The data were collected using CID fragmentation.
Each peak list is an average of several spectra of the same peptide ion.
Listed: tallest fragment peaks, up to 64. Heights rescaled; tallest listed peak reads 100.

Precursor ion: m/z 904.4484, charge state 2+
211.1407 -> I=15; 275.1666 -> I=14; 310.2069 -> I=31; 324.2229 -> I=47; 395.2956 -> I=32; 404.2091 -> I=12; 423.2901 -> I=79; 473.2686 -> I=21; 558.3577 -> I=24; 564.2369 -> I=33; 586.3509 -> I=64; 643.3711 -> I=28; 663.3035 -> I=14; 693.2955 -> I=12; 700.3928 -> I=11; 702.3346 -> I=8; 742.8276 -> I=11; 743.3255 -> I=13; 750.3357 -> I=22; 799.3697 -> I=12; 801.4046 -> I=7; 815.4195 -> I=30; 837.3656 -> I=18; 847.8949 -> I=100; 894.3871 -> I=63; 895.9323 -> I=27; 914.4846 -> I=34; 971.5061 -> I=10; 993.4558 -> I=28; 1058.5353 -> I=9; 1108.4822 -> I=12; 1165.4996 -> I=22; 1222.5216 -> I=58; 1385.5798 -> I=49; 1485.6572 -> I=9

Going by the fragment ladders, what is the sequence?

For the precursor at m/z 904.4484 in charge state 2+, the neutral mass is 1806.882 Da.

Stepping through the y ions from the C-terminus, beginning from water plus a proton (19.018):
y 275.1666: +256.1488 = possibly K + Q (order not shown)
y 404.2091: +129.0425 = E
y 564.2369: +160.0278 = possibly C + G (order not shown)
y 663.3035: +99.0666 = V
y 750.3357: +87.0322 = S
y 837.3656: +87.0299 = S
y 894.3871: +57.0215 = G
y 993.4558: +99.0687 = V
y 1108.4822: +115.0264 = D
y 1165.4996: +57.0174 = G
y 1222.5216: +57.0220 = G
y 1385.5798: +163.0582 = Y
Whole peptide (MH+) minus the last y ion: 422.31 = a stretch of undetermined residues

b series | from N-terminus | start H+ (1.007):
b2 211.1407: +210.1334 = possibly L/I + P (order not shown)
b3 324.2229: +113.0822 = L/I
b4 423.2901: +99.0672 = V
b5 586.3509: +163.0608 = Y
b6 643.3711: +57.0202 = G
b7 700.3928: +57.0217 = G
b8 815.4195: +115.0267 = D
b9 914.4846: +99.0651 = V
b10 971.5061: +57.0215 = G
b11 1058.5353: +87.0292 = S

So far the sequence reads <gap 210.1334>LVYGGDVGSSV<gap 160.0278>E<gap 256.1488>, with masses in place of the unread parts. Leu and Ile weigh the same, so both are written L.

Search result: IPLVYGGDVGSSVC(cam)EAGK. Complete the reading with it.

IP accounts for the 210.1334 gap (calc. 210.137).
C(cam) accounts for the 160.0278 gap (calc. 160.031).
AGK accounts for the 256.1488 gap (calc. 256.154).
Whole peptide: calculated 1806.882 Da, measured 1806.882.

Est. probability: 99%
Ions assigned:
  275.1666 y3
  404.2091 y4
  564.2369 y5
  663.3035 y6
  750.3357 y7
  837.3656 y8
  894.3871 y9
  993.4558 y10
  1108.4822 y11
  1165.4996 y12
  1222.5216 y13
  1385.5798 y14
  693.2955 y14++
  742.8276 y15++
  799.3697 y16++
  847.8949 y17++
  211.1407 b2
  324.2229 b3
  423.2901 b4
  586.3509 b5
  643.3711 b6
  700.3928 b7
  815.4195 b8
  914.4846 b9
  971.5061 b10
  1058.5353 b11
  395.2956 a4
  558.3577 a5
  310.2069 int(PLV)
  473.2686 int(PLVY)
  743.3255 y15++ isotope